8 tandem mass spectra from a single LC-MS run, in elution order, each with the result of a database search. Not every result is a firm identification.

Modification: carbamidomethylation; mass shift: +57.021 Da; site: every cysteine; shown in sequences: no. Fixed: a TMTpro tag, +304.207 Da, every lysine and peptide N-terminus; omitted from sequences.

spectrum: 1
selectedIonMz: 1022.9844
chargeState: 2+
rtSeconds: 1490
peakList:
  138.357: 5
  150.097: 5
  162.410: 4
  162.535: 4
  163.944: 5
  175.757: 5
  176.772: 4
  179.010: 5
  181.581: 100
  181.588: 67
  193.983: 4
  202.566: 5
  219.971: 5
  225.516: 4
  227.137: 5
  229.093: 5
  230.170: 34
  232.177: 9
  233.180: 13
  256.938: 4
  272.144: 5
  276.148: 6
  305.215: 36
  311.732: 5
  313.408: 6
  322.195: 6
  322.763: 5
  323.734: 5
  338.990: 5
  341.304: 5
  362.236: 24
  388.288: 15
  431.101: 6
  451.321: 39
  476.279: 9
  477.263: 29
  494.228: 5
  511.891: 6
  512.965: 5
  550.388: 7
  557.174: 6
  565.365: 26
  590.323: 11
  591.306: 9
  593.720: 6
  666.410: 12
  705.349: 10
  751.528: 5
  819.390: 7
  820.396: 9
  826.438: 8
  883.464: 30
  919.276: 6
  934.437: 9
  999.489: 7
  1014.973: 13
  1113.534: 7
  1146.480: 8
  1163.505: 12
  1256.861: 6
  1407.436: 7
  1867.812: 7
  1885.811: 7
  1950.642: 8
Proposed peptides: {"GN(deam)NNNNNDGCTNK": "70%", "GNNN(deam)NNNDGCTNK": "15%", "GNN(deam)NNNNDGCTNK": "15%"}
Annotated peaks, taking the likeliest candidate: 451.321 [y1], 565.365 [y2], 666.410 [y3], 826.438 [y4], 883.464 [y5], 362.236 [b1], 477.263 [b2], 591.306 [b3], 705.349 [b4], 819.390 [b5], 305.215 [whole tag]

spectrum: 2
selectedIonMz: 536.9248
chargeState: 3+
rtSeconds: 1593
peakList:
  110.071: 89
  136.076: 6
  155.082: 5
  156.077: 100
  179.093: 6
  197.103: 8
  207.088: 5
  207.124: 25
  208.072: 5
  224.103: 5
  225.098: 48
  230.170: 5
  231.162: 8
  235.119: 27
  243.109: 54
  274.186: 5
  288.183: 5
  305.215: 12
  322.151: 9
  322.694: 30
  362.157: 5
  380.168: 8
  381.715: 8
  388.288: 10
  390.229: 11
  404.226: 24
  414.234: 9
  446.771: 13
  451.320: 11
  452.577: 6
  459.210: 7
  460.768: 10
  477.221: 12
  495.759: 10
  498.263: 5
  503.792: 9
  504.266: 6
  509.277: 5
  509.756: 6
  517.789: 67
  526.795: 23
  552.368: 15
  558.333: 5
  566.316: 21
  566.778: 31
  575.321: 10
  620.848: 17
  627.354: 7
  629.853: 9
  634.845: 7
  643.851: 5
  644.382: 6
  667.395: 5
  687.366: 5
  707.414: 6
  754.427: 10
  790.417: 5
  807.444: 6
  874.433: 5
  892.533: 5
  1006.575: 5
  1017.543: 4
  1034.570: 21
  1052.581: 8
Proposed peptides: {"RNS(ph)YINPHSH": "99%"}
Annotated peaks: 156.077 [y1], 243.109 [y2], 380.168 [y3], 477.221 [y4], 231.162 [b1++], 288.183 [b2++], 509.756 [b5++], 566.778 [b6++], 225.098 [y2-H2O], 362.157 [y3-H2O], 459.210 [y4-H2O], 558.333 [b2-NH3], 644.382 [b3-H3PO4], 322.694 [b3-H3PO4++], 807.444 [b4-H3PO4], 404.226 [b4-H3PO4++], 460.768 [b5-H3PO4++], 1034.570 [b6-H3PO4], 517.789 [b6-H3PO4++], 566.316 [b7-H3PO4++], 634.845 [b8-H3PO4++], 504.266 [p-H3PO4+++], 207.124 [internal PH-CO], 235.119 [internal PH], 322.151 [internal PHS], 110.071 [immonium H], 136.076 [immonium Y], 305.215 [whole tag]

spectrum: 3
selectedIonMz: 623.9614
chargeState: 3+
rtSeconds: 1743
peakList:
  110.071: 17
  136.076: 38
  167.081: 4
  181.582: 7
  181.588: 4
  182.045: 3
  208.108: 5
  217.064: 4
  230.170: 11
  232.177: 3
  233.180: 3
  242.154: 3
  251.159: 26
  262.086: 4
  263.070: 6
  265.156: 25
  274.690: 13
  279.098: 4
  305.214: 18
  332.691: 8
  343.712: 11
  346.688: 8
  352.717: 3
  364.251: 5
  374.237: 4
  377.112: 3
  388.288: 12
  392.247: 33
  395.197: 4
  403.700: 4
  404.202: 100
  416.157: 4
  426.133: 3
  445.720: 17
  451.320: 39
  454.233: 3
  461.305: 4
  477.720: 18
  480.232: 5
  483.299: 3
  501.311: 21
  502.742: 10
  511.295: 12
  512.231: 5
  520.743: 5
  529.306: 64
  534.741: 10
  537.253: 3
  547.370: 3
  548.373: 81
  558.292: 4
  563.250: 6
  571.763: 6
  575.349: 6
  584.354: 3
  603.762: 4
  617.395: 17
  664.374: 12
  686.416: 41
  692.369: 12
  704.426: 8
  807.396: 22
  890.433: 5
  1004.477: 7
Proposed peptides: {"SHYDM(ox)NSS(ph)PK": "95%"}
Annotated peaks: 451.320 [y1], 548.373 [y2], 274.690 [y2++], 392.247 [b1], 529.306 [b2], 265.156 [b2++], 692.369 [b3], 346.688 [b3++], 807.396 [b4], 404.202 [b4++], 477.720 [b5++], 534.741 [b6++], 617.395 [y3-H3PO4], 704.426 [y4-H3PO4], 352.717 [y4-H3PO4++], 511.295 [b2-H2O], 395.197 [b4-H2O++], 890.433 [b5-CH4SO], 1004.477 [b6-CH4SO], 364.251 [a1], 501.311 [a2], 664.374 [a3], 262.086 [internal M(ox)N], 263.070 [internal DM(ox)], 279.098 [internal YD], 377.112 [internal DM(ox)N], 416.157 [internal HYD], 426.133 [internal YDM(ox)], 110.071 [immonium H], 136.076 [immonium Y], 305.214 [whole tag]

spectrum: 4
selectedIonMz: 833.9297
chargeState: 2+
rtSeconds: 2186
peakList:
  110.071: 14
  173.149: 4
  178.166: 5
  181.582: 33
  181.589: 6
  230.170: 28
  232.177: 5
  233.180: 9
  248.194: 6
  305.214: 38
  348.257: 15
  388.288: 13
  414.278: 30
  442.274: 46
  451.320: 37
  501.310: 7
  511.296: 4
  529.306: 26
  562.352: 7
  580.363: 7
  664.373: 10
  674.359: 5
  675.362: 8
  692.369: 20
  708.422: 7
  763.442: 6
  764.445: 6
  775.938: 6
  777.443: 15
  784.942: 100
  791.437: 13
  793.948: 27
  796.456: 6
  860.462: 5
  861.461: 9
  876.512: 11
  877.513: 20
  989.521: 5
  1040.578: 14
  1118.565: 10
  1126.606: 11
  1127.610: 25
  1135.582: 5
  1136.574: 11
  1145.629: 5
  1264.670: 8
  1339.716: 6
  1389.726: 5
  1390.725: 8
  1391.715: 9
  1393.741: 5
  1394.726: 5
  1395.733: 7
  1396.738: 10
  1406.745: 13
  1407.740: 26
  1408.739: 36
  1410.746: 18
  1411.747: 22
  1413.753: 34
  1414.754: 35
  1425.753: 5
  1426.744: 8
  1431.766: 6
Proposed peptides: {"HSYVS(ph)QEK as its M+1 isotope": "99%"}
Annotated peaks: 451.320 [y1], 580.363 [y2], 708.422 [y3], 442.274 [b1], 529.306 [b2], 692.369 [b3], 791.437 [b4], 562.352 [y2-H2O], 777.443 [y4-H3PO4], 876.512 [y5-H3PO4], 1126.606 [y7-H3PO4], 511.296 [b2-H2O], 674.359 [b3-H2O], 860.462 [b5-H3PO4], 414.278 [a1], 501.310 [a2], 664.373 [a3], 763.442 [a4], 110.071 [immonium H], 305.214 [whole tag], 675.362 [b3-H2O isotope], 764.445 [a4 isotope], 861.461 [b5-H3PO4 isotope], 877.513 [y5-H3PO4 isotope], 1127.610 [y7-H3PO4 isotope]

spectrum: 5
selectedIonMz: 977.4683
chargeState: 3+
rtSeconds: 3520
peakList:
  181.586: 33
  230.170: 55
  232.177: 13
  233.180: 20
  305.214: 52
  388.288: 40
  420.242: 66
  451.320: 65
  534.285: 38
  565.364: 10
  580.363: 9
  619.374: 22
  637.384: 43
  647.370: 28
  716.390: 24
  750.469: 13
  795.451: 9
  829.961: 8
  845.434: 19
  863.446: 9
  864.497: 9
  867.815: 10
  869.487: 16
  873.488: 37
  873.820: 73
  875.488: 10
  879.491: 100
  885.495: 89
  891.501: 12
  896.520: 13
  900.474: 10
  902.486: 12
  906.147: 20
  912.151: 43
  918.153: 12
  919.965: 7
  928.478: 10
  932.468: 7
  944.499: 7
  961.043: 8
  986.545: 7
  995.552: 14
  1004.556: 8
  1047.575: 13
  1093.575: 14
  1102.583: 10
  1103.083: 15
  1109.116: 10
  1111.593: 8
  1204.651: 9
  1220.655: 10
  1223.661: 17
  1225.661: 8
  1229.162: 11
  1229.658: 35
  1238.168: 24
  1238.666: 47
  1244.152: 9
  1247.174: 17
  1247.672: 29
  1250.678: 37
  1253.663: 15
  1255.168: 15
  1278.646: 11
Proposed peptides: {"DNISES(ph)S(ph)KRS(ph)NNIGEK": "70%", "DNIS(ph)ESS(ph)KRS(ph)NNIGEK": "20%", "DNIS(ph)ES(ph)SKRS(ph)NNIGEK": "5%"}
Annotated peaks, taking the likeliest candidate: 451.320 [y1], 580.363 [y2], 637.384 [y3], 750.469 [y4], 420.242 [b1], 534.285 [b2], 647.370 [b3], 863.446 [b5], 1047.575 [y7-H3PO4], 716.390 [b4-H2O], 845.434 [b5-H2O], 932.468 [b6-H3PO4], 619.374 [a3], 305.214 [whole tag]

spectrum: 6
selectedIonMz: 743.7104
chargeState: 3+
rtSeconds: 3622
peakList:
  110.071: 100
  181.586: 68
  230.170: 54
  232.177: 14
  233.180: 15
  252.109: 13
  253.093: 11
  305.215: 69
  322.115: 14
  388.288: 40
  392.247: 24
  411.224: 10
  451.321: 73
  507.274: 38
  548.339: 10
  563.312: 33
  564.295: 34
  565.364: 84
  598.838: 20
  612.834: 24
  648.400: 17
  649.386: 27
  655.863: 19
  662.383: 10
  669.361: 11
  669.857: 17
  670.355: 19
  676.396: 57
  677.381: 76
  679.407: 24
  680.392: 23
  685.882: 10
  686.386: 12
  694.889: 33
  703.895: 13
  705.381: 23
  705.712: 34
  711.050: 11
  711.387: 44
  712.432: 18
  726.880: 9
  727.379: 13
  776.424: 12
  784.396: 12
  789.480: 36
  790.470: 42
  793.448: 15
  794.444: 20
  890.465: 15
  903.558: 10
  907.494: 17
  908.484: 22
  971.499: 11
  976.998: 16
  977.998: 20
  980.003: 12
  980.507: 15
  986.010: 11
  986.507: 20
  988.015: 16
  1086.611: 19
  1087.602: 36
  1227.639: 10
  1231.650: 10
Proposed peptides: {"SN(deam)GILLS(ph)DHNNNNK": "90%"}
Annotated peaks: 451.321 [y1], 565.364 [y2], 679.407 [y3], 793.448 [y4], 907.494 [y5], 392.247 [b1], 507.274 [b2], 564.295 [b3], 677.381 [b4], 790.470 [b5], 548.339 [y2-NH3], 662.383 [y3-NH3], 776.424 [y4-NH3], 890.465 [y5-NH3], 1087.602 [b8-H3PO4], 612.834 [b9-H3PO4++], 669.857 [b10-H3PO4++], 726.880 [b11-H3PO4++], 649.386 [a4], 711.050 [p-H3PO4+++], 252.109 [internal HN], 253.093 [internal DH], 110.071 [immonium H], 305.215 [whole tag], 670.355 [b10-H3PO4++ isotope], 727.379 [b11-H3PO4++ isotope]

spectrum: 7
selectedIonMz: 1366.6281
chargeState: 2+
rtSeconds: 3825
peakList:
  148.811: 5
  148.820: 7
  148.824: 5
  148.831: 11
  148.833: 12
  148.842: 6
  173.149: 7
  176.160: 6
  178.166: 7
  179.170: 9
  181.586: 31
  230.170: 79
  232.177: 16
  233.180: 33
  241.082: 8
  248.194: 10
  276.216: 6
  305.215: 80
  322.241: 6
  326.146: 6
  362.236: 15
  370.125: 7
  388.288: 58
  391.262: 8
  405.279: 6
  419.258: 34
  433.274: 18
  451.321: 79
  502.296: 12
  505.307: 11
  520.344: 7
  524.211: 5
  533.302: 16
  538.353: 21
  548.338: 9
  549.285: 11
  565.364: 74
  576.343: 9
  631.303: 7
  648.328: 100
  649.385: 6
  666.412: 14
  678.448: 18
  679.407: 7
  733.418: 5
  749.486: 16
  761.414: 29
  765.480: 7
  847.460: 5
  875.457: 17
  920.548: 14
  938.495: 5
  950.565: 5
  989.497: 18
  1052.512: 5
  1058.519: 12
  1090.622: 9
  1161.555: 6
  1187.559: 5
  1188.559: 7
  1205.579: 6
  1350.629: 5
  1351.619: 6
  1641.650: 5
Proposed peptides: {"NNDINNSEYES(ph)M(ox)GNAINK as its M+1 isotope": "70%", "NNDINNS(ph)EYESM(ox)GNAINK as its M+1 isotope": "25%", "NNDINNSEY(ph)ESM(ox)GNAINK as its M+1 isotope": "5%"}
Annotated peaks, taking the likeliest candidate: 451.321 [y1], 565.364 [y2], 678.448 [y3], 749.486 [y4], 920.548 [y6], 419.258 [b1], 533.302 [b2], 648.328 [b3], 761.414 [b4], 875.457 [b5], 989.497 [b6], 1205.579 [b8], 548.338 [y2-NH3], 631.303 [b3-NH3], 1058.519 [b7-H2O], 1187.559 [b8-H2O], 1350.629 [b9-H2O], 1351.619 [b9-NH3], 391.262 [a1], 505.307 [a2], 733.418 [a4], 847.460 [a5], 305.215 [whole tag], 1188.559 [b8-H2O isotope]

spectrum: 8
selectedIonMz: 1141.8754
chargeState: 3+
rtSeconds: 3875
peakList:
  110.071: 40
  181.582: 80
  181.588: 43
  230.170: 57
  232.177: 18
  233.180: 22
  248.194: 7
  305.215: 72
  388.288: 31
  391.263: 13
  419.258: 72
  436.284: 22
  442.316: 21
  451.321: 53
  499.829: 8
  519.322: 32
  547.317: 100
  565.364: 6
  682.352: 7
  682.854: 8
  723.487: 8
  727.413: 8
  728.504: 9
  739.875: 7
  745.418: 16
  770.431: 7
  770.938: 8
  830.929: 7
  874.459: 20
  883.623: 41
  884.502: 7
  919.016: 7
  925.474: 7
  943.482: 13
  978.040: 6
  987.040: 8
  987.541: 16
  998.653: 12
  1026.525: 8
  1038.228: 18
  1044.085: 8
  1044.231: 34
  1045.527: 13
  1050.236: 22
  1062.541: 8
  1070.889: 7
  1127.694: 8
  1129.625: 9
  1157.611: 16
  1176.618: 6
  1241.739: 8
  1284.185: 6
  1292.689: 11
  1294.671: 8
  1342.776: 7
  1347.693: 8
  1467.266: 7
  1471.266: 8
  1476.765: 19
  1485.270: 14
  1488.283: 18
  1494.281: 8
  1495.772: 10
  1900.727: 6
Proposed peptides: {"NQPTES(ph)TLHS(ph)NLS(ph)QTNEDKK": "75%", "NQPTEST(ph)LHS(ph)NLS(ph)QTNEDKK": "10%", "NQPTES(ph)TLHS(ph)NLSQT(ph)NEDKK": "5%"}
Annotated peaks, taking the likeliest candidate: 451.321 [y1], 883.623 [y2], 442.316 [y2++], 998.653 [y3], 499.829 [y3++], 1127.694 [y4], 1241.739 [y5], 1342.776 [y6], 419.258 [b1], 547.317 [b2], 745.418 [b4], 874.459 [b5], 770.431 [y8-H3PO4++], 727.413 [b4-H2O], 943.482 [b6-H3PO4], 1157.611 [b8-H3PO4], 1294.671 [b9-H3PO4], 391.263 [a1], 519.322 [a2], 110.071 [immonium H], 305.215 [whole tag], 770.938 [y8-H3PO4++ isotope]

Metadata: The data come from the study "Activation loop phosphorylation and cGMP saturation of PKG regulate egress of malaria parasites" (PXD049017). The sample material stems from Plasmodium falciparum 3D7. Saponin-lysed schizonts, urea extraction, LysC/trypsin digestion, TMTpro 18-plex labelling, SMOAC (TiO2 and Fe-NTA) phosphopeptide enrichment, high-pH reversed-phase fractionation; nanoLC on 50 cm EASY-Spray column, Orbitrap DDA with HCD MS2 and SPS MS3. Sample conditions: strain: 3D7; material: schizonts; treatment: compound 2 for 2 h then washout for 15 min; extract: phosphopeptides (SMOAC TiO2 and Fe-NTA), high pH reversed-phase fraction; tmt mix: PKG-GFP control, pkg T695A and pkg T695E lines (rapamycin treated), 3 biological x 2 technical replicates; fraction: 4. Digestion protease: trypsin. Setup: Orbitrap Eclipse, HCD.